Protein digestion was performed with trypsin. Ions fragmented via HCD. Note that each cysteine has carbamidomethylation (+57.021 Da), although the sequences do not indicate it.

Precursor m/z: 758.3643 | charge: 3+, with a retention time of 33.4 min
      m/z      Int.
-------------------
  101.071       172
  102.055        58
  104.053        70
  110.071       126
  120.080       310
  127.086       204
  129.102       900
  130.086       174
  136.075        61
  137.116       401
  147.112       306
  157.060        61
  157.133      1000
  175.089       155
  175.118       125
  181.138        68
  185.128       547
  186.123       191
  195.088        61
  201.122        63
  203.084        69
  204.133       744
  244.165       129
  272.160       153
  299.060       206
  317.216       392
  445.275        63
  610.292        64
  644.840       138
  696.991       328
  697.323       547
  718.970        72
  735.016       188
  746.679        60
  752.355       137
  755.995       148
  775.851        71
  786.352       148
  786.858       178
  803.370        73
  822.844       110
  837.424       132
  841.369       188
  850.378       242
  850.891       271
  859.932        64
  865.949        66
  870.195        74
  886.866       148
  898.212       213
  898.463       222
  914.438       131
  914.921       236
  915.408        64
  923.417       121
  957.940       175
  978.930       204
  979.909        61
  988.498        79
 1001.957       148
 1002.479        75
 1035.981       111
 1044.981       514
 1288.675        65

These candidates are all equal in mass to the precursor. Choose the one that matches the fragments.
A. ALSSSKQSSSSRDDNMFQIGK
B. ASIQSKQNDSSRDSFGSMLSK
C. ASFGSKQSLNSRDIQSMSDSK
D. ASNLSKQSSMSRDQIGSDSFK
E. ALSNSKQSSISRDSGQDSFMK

ALSSSKQSSSSRDDNMFQIGK, listed as A. Matched fragment ions of the b and y series: 15 for A, 2 for B, 2 for C, 1 for D and 4 for E.

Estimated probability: 0.99
Explained peaks:
immonium Q 101.071
immonium M 104.053
immonium F 120.080
y1-H2O 129.102
y1-NH3 130.086
y1 147.112
a2 157.133
b2 185.128
y2-H2O 186.123
int(LS) 201.122
y2 204.133
a3 244.165
b3 272.160
y3 317.216
y4 445.275
y19+++ 696.991
y19+++ M+1 697.323
parent-H2O+++ 752.355
b15++ 775.851
y14++ 786.352
y14++ M+1 786.858
y7 837.424
b16++ 841.369
y15++ 850.378
y16++ 914.438
y17++ 957.940
b18++ 978.930
y19-H2O++ 1035.981
y19++ 1044.981